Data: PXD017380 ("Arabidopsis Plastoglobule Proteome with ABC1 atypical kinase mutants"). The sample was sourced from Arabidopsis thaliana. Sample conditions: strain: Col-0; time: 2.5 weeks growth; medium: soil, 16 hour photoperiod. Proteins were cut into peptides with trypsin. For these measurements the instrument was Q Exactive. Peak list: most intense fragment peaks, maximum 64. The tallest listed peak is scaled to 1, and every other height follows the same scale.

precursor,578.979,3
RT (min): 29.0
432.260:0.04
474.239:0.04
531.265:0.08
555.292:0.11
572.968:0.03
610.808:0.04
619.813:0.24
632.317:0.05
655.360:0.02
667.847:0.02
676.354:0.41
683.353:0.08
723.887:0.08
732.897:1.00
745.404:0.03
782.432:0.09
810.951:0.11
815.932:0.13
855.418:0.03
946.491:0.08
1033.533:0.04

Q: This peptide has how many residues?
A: Its length is 15 residues.

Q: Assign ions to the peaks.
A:
y3+: 432.260
y9++: 555.292
y10++: 619.813
y11++: 676.354
y12++: 732.897
y13++: 782.432
y14++: 810.951
y10-H2O++: 610.808
y11-NH3++: 667.847
y12-H2O++: 723.887

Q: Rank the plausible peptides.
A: NGVLLESFATRDKER (confidence 99%)